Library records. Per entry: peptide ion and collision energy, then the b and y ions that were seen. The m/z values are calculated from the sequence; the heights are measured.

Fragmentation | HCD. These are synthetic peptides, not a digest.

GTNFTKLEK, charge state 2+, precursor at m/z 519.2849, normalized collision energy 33
147.113 <60> y1, 159.076 <40> b2, 273.119 <19> b3
276.155 <26> y2, 383.229 <11> y6 2+, 389.239 <44> y3
420.188 <5> b4, 440.250 <41> y7 2+, 490.774 <22> y8 2+
517.334 <29> y4, 521.235 <7> b5, 618.382 <100> y5
649.330 <3> b6, 762.414 <14> b7, 765.451 <95> y6
879.493 <82> y7, 891.457 <15> b8

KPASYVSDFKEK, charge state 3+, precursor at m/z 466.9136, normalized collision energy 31
147.113 <9> y1, 226.155 <5> b2, 276.163 <32> y4 2+
297.192 <4> b3, 333.676 <4> y5 2+, 367.198 <3> b7 2+
377.193 <17> y6 2+, 384.224 <12> b4, 404.250 <15> y3
426.727 <3> y7 2+, 508.258 <2> y8 2+, 547.287 <100> b5
551.319 <35> y4, 551.774 <4> y9 2+, 587.293 <5> y10 2+
626.814 <6> b11 2+, 635.819 <23> y11 2+, 646.356 <16> b6
666.346 <24> y5, 733.388 <2> b7, 753.378 <80> y6
848.415 <7> b8, 852.446 <12> y7, 995.483 <2> b9
1015.509 <5> y8, 1102.542 <11> y9, 1173.579 <6> y10

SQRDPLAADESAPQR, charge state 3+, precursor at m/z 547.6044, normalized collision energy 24
175.119 <6> y1, 200.619 <17> y3 2+, 216.098 <3> b2
236.137 <3> y4 2+, 244.117 <1> b4 2+, 279.653 <2> y5 2+
292.643 <6> b5 2+, 303.178 <3> y2, 344.175 <4> y6 2+
349.185 <21> b6 2+, 372.199 <2> b3, 384.704 <46> b7 2+
400.230 <100> y3, 401.688 <8> y7 2+, 420.222 <33> b8 2+
437.207 <9> y8 2+, 471.267 <46> y4, 472.725 <6> y9 2+
477.736 <49> b9 2+, 487.226 <9> b4, 529.267 <2> y10 2+
542.257 <35> b10 2+, 558.299 <99> y5, 577.794 <1> y11 2+
584.279 <9> b5, 585.773 <17> b11 2+, 621.291 <5> b12 2+
687.342 <41> y6, 697.363 <39> b6, 713.358 <3> y13 2+
733.847 <1> b14 2+, 768.400 <48> b7, 802.369 <54> y7
839.437 <26> b8, 873.406 <29> y8, 944.443 <17> y9
954.464 <12> b9, 1057.527 <1> y10, 1083.506 <3> b10
1170.539 <1> b11, 1241.576 <4> b12

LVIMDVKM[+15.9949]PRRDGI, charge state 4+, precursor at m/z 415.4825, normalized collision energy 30
132.102 <4> y1, 189.123 <2> y2, 213.160 <19> b2
326.244 <3> b3, 357.206 <1> y6 2+, 363.206 <11> y9 3+
400.559 <1> b10 3+, 401.549 <2> y10 3+, 430.724 <4> y7 2+
445.229 <15> y11 3+, 482.923 <9> y12 3+, 494.771 <21> y8 2+
515.946 <2> y13 3+, 544.306 <23> y9 2+, 601.819 <60> y10 2+
667.339 <100> y11 2+, 723.881 <11> y12 2+

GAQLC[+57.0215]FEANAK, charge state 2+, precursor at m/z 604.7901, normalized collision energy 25
129.066 <17> b2, 147.113 <4> y1, 218.150 <6> y2
257.124 <65> b3, 332.193 <9> y3, 370.208 <18> b4
403.230 <16> y4, 420.189 <7> y7 2+, 476.731 <3> y8 2+
530.239 <9> b5, 532.273 <26> y5, 540.761 <27> y9 2+
576.279 <2> y10 2+, 677.308 <3> b6, 679.341 <44> y6
806.350 <3> b7, 839.372 <100> y7, 877.387 <2> b8
952.456 <76> y8, 1062.467 <2> b10, 1080.514 <5> y9

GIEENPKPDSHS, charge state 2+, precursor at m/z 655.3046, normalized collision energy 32
171.113 <51> b2, 243.109 <20> y2, 300.155 <28> b3
330.141 <36> y3, 335.661 <1> y6 2+, 384.188 <8> y7 2+
384.698 <1> b7 2+, 429.198 <13> b4, 441.209 <12> y8 2+
445.168 <4> y4, 505.731 <16> y9 2+, 542.221 <100> y5
570.252 <34> y10 2+, 602.783 <13> b11 2+, 626.794 <4> y11 2+
640.294 <3> b6, 670.315 <17> y6, 767.368 <89> y7
881.411 <24> y8, 980.468 <24> b9, 1010.454 <17> y9
1067.500 <15> b10, 1139.496 <18> y10

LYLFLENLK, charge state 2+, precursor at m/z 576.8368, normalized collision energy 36
147.113 <15> y1, 260.197 <14> y2, 277.155 <100> b2
374.240 <53> y3, 390.239 <8> b3, 503.282 <44> y4
537.307 <1> b4, 616.366 <52> y5, 763.435 <63> y6
876.519 <57> y7, 1039.582 <11> y8

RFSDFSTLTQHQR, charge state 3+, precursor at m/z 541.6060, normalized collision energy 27
175.119 <11> y1, 220.622 <9> y3 2+, 284.651 <3> y4 2+
303.178 <23> y2, 304.177 <3> b2, 327.156 <3> b5 2+
335.175 <28> y5 2+, 370.672 <3> b6 2+, 391.717 <20> y6 2+
421.196 <1> b7 2+, 440.236 <42> y3, 442.241 <16> y7 2+
477.738 <3> b8 2+, 485.757 <6> y8 2+, 506.236 <35> b4
528.261 <19> b9 2+, 559.291 <16> y9 2+, 568.295 <47> y4
592.291 <1> b10 2+, 653.304 <24> b5, 660.321 <1> y11 2+
660.820 <11> b11 2+, 669.343 <100> y5, 724.849 <7> b12 2+
733.855 <4> y12 2+, 740.336 <22> b6, 782.427 <27> y6
841.384 <61> b7, 883.474 <11> y7, 954.468 <19> b8
970.506 <3> y8, 1055.516 <6> b9, 1183.574 <6> b10